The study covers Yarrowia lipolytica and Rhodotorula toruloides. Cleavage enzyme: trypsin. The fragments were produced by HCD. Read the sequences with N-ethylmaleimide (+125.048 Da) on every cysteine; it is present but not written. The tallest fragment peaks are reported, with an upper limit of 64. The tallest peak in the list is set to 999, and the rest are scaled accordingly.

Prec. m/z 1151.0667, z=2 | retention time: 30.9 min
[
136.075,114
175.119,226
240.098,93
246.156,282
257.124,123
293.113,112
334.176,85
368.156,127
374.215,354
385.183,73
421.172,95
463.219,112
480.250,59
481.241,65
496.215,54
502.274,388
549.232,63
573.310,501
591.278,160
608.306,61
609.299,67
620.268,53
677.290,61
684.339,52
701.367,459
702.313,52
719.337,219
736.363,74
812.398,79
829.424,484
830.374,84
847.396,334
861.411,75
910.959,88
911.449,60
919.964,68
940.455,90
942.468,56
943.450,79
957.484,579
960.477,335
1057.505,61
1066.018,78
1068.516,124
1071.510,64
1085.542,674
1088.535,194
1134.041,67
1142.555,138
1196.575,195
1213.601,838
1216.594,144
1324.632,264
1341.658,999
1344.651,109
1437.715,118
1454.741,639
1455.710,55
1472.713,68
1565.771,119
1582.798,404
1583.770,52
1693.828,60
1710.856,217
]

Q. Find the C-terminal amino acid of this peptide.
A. Arginine, symbol R.

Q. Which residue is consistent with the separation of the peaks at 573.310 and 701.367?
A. The two peaks differ by 128.057; this matches glutamine (Q), residue mass 128.059.

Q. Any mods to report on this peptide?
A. Negative.

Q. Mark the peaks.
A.
175.12: y_1 +R
246.16: y_2 +A
374.22: y_3 +Q
502.27: y_4 +Q
573.31: y_5 +A
701.37: y_6 +Q
829.42: y_7 +Q
957.48: y_8 +Q
1085.54: y_9 +Q
1213.60: y_10 +Q
1341.66: y_11 +Q
1454.74: y_12 +L
1582.80: y_13 +Q
1710.86: y_14 +Q
919.96: y_15^2 +Q
1066.02: y_17^2 +YE
334.18: b_3 +VAY
463.22: b_4 +E
591.28: b_5 +Q
719.34: b_6 +Q
847.40: b_7 +Q
960.48: b_8 +L
1088.54: b_9 +Q
1216.59: b_10 +Q
1344.65: b_11 +Q
1472.71: b_12 +Q
684.34: y_6-NH3
812.40: y_7-NH3
940.46: y_8-NH3
1068.52: y_9-NH3
1196.58: y_10-NH3
1324.63: y_11-NH3
1437.72: y_12-NH3
1565.77: y_13-NH3
1693.83: y_14-NH3
911.45: y_15-NH3^2
1057.51: y_17-NH3^2
702.31: b_6-NH3
830.37: b_7-NH3
942.47: b_8-H2O
943.45: b_8-NH3
1071.51: b_9-NH3
1142.56: prec-NH3^2
257.12: internal QQ
293.11: internal YE
385.18: internal QQQ
421.17: internal YEQ
549.23: internal YEQQ
136.08: imm Y

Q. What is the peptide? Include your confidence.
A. VAYEQQQLQQQQQQAQQAR
ID confidence: 0.99

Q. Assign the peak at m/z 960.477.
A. For m/z 960.477, the assignment is b_8: the first 8 residues (VAYEQQQL), charge 1+.

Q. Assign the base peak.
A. Assignment for m/z 1341.658: y_11, i.e. the last 11 residues (QQQQQQAQQAR), charge 1+.

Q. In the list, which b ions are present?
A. b3, b4, b5, b6, b7, b8, b9, b10, b11 and b12.

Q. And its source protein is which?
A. Serine/threonine-protein kinase CBK1 (AAT19DRAFT_9701, A0A2T0A0Q5, Rhodotorula toruloides), residues 54 to 72 (other genes whose proteins hold it: 2).